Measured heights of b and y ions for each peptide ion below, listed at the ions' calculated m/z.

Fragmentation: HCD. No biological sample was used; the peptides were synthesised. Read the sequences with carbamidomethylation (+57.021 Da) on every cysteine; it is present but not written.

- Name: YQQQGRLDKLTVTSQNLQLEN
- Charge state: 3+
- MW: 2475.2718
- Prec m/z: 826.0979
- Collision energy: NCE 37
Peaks
• (133.061, 100) "y1"
• (262.103, 24) "y2"
• (292.129, 79) "b2"
• (375.187, 13) "y3"
• (381.188, 3) "b6(2+)"
• (420.188, 19) "b3"
• (495.244, 3) "b8(2+)"
• (503.246, 3) "y4"
• (548.246, 6) "b4"
• (559.291, 7) "b9(2+)"
• (615.833, 14) "b10(2+)"
• (616.330, 10) "y5"
• (666.357, 12) "b11(2+)"
• (715.891, 12) "b12(2+)"
• (761.369, 19) "b6"
• (766.415, 6) "b13(2+)"
• (809.931, 9) "b14(2+)"
• (873.960, 17) "b15(2+)"
• (874.453, 26) "b7"
• (930.982, 52) "b16(2+)"
• (965.024, 4) "y17(2+)"
• (987.524, 16) "b17(2+)"
• (989.480, 67) "b8"
• (1051.553, 9) "b18(2+)"
• (1117.575, 23) "b9"
• (1230.659, 19) "b10"
• (1331.707, 10) "b11"
• (1430.775, 16) "b12"
• (1487.806, 4) "y13"
• (1531.823, 5) "b13"

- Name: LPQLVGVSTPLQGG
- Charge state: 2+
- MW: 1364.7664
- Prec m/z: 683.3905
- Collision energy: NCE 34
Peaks
• (133.061, 5) "y2"
• (211.144, 32) "b2"
• (261.119, 27) "y3"
• (339.203, 100) "b3"
• (374.203, 3) "y4"
• (452.287, 23) "b4"
• (471.256, 34) "y5"
• (551.355, 26) "b5"
• (572.304, 5) "y6"
• (608.377, 21) "b6"
• (707.445, 27) "b7"
• (794.477, 4) "b8"
• (895.525, 12) "b9"
• (992.578, 2) "b10"
• (1105.662, 4) "b11"

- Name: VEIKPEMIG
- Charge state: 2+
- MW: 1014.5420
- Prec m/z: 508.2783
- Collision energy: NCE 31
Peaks
• (189.123, 27) "y2"
• (229.118, 48) "b2"
• (320.164, 2) "y3"
• (342.202, 6) "b3"
• (348.700, 3) "b6(2+)"
• (414.220, 11) "b7(2+)"
• (470.297, 3) "b4"
• (546.259, 22) "y5"
• (674.354, 11) "y6"
• (696.393, 18) "b6"
• (787.438, 27) "y7"
• (827.433, 100) "b7"
• (916.481, 9) "y8"

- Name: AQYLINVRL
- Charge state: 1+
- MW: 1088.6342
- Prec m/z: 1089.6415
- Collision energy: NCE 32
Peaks
• (200.103, 40) "b2"
• (288.203, 9) "y2"
• (363.166, 100) "b3"
• (387.271, 11) "y3"
• (476.250, 69) "b4"
• (501.314, 9) "y4"
• (589.334, 23) "b5"
• (614.398, 9) "y5"
• (703.377, 11) "b6"
• (727.482, 6) "y6"
• (802.446, 20) "b7"
• (890.546, 9) "y7"
• (958.547, 34) "b8"

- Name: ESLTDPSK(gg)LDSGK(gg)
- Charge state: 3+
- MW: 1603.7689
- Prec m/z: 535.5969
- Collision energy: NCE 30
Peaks
• (203.108, 4) "y3(2+)"
• (217.082, 36) "b2"
• (261.156, 67) "y1"
• (318.177, 52) "y2"
• (330.166, 16) "b3"
• (405.209, 51) "y3"
• (520.236, 40) "y4"
• (530.275, 100) "y8(2+)"
• (587.789, 11) "y9(2+)"
• (633.320, 33) "y5"
• (638.312, 12) "y10(2+)"
• (738.370, 7) "y12(2+)"
• (875.458, 12) "y6"
• (962.490, 9) "y7"
• (972.463, 5) "b8"
• (1059.543, 17) "y8"

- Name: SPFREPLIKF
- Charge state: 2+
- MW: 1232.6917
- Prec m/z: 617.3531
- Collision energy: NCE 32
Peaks
• (166.086, 9) "y1"
• (185.092, 2) "b2"
• (294.181, 43) "y2"
• (309.156, 2) "b5(2+)"
• (357.682, 9) "b6(2+)"
• (407.265, 4) "y3"
• (414.224, 6) "b7(2+)"
• (470.766, 2) "b8(2+)"
• (488.262, 8) "b4"
• (534.814, 1) "b9(2+)"
• (573.837, 2) "y9(2+)"
• (714.357, 4) "b6"
• (827.441, 80) "b7"
• (902.546, 2) "y7"
• (940.525, 100) "b8"
• (1049.614, 3) "y8"
• (1068.620, 4) "b9"

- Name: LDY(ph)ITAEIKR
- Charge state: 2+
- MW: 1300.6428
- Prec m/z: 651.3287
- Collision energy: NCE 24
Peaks
• (175.119, 37) "y1"
• (229.118, 18) "b2"
• (303.214, 19) "y2"
• (416.298, 37) "y3"
• (472.148, 78) "b3"
• (537.273, 98) "y8(2+)"
• (545.341, 35) "y4"
• (585.232, 38) "b4"
• (594.787, 83) "y9(2+)"
• (616.378, 46) "y5"
• (686.280, 14) "b5"
• (717.425, 100) "y6"
• (757.317, 12) "b6"
• (830.509, 34) "y7"
• (886.359, 22) "b7"
• (999.443, 9) "b8"
• (1073.539, 21) "y8"
• (1127.538, 3) "b9"
• (1188.566, 10) "y9"

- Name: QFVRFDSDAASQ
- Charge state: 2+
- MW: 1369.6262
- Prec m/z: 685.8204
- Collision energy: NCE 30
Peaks
• (147.076, 84) "y1"
• (234.108, 100) "y2"
• (276.134, 6) "b2"
• (305.146, 7) "y3"
• (375.203, 3) "b3"
• (376.183, 1) "y4"
• (397.203, 2) "b6(2+)"
• (498.233, 20) "b8(2+)"
• (531.304, 4) "b4"
• (533.751, 26) "b9(2+)"
• (569.270, 7) "b10(2+)"
• (612.786, 5) "b11(2+)"
• (678.372, 2) "b5"
• (793.399, 11) "b6"
• (880.431, 5) "b7"
• (995.458, 29) "b8"
• (996.438, 14) "y9"
• (1066.495, 29) "b9"
• (1095.506, 5) "y10"
• (1137.532, 54) "b10"
• (1224.564, 24) "b11"

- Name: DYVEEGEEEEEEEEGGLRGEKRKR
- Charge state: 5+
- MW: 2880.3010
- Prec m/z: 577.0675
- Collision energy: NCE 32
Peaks
• (175.119, 25) "y1"
• (279.098, 56) "b2"
• (294.209, 42) "y4(2+)"
• (303.214, 2) "y2"
• (367.232, 1) "y9(3+)"
• (378.166, 21) "b3"
• (386.239, 23) "y10(3+)"
• (387.241, 3) "y6(2+)"
• (429.253, 24) "y11(3+)"
• (472.267, 44) "y12(3+)"
• (507.209, 12) "b4"
• (515.281, 90) "y13(3+)"
• (550.344, 2) "y9(2+)"
• (558.296, 100) "y14(3+)"
• (578.855, 14) "y10(2+)"
• (601.310, 87) "y15(3+)"
• (636.251, 5) "b5"
• (643.376, 11) "y11(2+)"
• (644.324, 57) "y16(3+)"
• (687.338, 25) "y17(3+)"
• (693.273, 6) "b6"
• (707.897, 14) "y12(2+)"
• (730.352, 4) "y18(3+)"
• (749.360, 14) "y19(3+)"
• (772.419, 23) "y13(2+)"
• (792.374, 8) "y20(3+)"
• (822.315, 6) "b7"
• (835.388, 3) "y21(3+)"
• (836.940, 8) "y14(2+)"
• (901.461, 4) "y15(2+)"
• (951.358, 3) "b8"
• (965.982, 3) "y16(2+)"

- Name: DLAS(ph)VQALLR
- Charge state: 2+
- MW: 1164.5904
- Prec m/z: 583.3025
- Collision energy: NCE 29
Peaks
• (175.119, 30) "y1"
• (229.118, 72) "b2"
• (288.203, 19) "y2"
• (300.155, 8) "b3"
• (401.287, 13) "y3"
• (469.247, 11) "y8(2+)"
• (472.324, 52) "y4"
• (600.383, 100) "y5"
• (699.451, 24) "y6"
• (866.450, 34) "y7"
• (937.487, 16) "y8"

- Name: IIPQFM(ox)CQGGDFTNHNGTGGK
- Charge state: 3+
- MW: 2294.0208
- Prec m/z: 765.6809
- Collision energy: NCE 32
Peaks
• (131.081, 7) "y3(2+)"
• (147.113, 59) "y1"
• (204.134, 24) "y2"
• (227.175, 81) "b2"
• (261.156, 51) "y3"
• (335.667, 22) "y7(2+)"
• (362.203, 20) "y4"
• (392.688, 20) "y8(2+)"
• (419.225, 54) "y5"
• (443.212, 24) "y9(2+)"
• (516.747, 66) "y10(2+)"
• (533.268, 68) "y6"
• (574.260, 12) "y11(2+)"
• (602.771, 7) "y12(2+)"
• (631.281, 46) "y13(2+)"
• (670.327, 63) "y7"
• (695.311, 15) "y14(2+)"
• (775.326, 46) "y15(2+)"
• (784.370, 61) "y8"
• (848.844, 39) "y16(2+)"
• (881.887, 22) "b15(2+)"
• (885.417, 59) "y9"
• (906.421, 10) "b7"
• (922.378, 95) "y17(2+)"
• (1032.486, 44) "y10"
• (1034.934, 100) "y19(2+)"
• (1147.513, 10) "y11"
• (1204.534, 20) "y12"
• (1261.556, 44) "y13"
• (1263.550, 7) "b11"
• (1549.645, 12) "y15"
• (1843.749, 7) "y17"

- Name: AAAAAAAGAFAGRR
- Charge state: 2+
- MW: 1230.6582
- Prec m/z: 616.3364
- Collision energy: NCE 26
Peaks
• (143.081, 9) "b2"
• (175.119, 100) "y1"
• (214.119, 41) "b3"
• (285.156, 39) "b4"
• (356.193, 35) "b5"
• (367.706, 6) "y7(2+)"
• (403.225, 7) "y8(2+)"
• (427.230, 33) "b6"
• (474.262, 6) "y10(2+)"
• (498.267, 14) "b7"
• (509.781, 14) "y11(2+)"
• (545.299, 18) "y12(2+)"
• (555.289, 8) "b8"
• (580.818, 12) "y13(2+)"
• (606.347, 8) "y5"
• (626.326, 6) "b9"
• (677.384, 11) "y6"
• (734.406, 22) "y7"
• (773.394, 8) "b10"
• (805.443, 17) "y8"
• (876.480, 14) "y9"
• (947.517, 10) "y10"
• (1057.554, 28) "b13"

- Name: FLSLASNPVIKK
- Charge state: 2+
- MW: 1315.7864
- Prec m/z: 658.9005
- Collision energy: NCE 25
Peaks
• (147.113, 8) "y1"
• (261.160, 45) "b2"
• (275.208, 19) "y2"
• (348.192, 28) "b3"
• (388.292, 6) "y3"
• (428.766, 4) "y8(2+)"
• (461.276, 4) "b4"
• (485.308, 8) "y9(2+)"
• (528.824, 90) "y10(2+)"
• (532.313, 8) "b5"
• (584.413, 15) "y5"
• (585.366, 21) "y11(2+)"
• (698.456, 10) "y6"
• (733.388, 2) "b7"
• (785.488, 49) "y7"
• (856.525, 65) "y8"
• (929.509, 4) "b9"
• (969.609, 25) "y9"
• (1042.593, 4) "b10"
• (1056.641, 100) "y10"
• (1169.725, 1) "y11"
• (1170.688, 1) "b11"